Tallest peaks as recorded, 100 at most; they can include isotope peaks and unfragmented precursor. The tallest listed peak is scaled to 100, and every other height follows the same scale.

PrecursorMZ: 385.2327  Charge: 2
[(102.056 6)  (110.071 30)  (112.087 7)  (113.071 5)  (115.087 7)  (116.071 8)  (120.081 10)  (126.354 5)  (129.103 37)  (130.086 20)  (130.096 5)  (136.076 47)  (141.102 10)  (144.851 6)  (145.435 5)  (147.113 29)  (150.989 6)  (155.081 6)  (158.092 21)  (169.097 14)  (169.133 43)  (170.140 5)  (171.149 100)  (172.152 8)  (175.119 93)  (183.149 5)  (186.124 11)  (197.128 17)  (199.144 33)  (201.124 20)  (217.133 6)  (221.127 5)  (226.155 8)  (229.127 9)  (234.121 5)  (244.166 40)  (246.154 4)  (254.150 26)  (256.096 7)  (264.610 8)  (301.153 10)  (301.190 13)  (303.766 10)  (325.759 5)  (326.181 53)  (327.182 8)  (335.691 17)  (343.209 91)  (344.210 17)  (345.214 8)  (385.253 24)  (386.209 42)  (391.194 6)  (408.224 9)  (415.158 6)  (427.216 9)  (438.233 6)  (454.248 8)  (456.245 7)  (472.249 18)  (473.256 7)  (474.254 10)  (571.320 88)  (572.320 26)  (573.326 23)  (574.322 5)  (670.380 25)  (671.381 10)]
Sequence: VVVEPAR
Probability: 0.99
Mods: none
Elemental formula: C34H60N10O10
Calculated mass: 768.4494 Da
Precursor error: +1.9 ppm
Share of listed intensity explained: 48%
Bonds covered: 5 of 6
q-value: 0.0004
Peak identities: 102.056 E immonium, 112.087 R-NH3 immonium, 141.102 PA-CO internal, 158.092 y1-NH3, 169.097 PA internal, 171.149 a2, 172.152 a2+i, 175.119 y1, 199.144 b2, 229.127 y2-NH3, 246.154 y2, 326.181 y3-NH3, 327.182 y3-NH3+i, 343.209 y3, 344.210 y3+i, 345.214 y3+2i, 472.249 y4, 473.256 y4+i, 571.320 y5, 572.320 y5+i

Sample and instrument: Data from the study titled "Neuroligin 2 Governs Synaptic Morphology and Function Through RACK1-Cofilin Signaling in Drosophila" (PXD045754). Sample: Drosophila melanogaster. Recorded for this sample: extract: affinity pull-down. Enzyme used for proteolysis: trypsin. These are HCD spectra acquired on Q Exactive.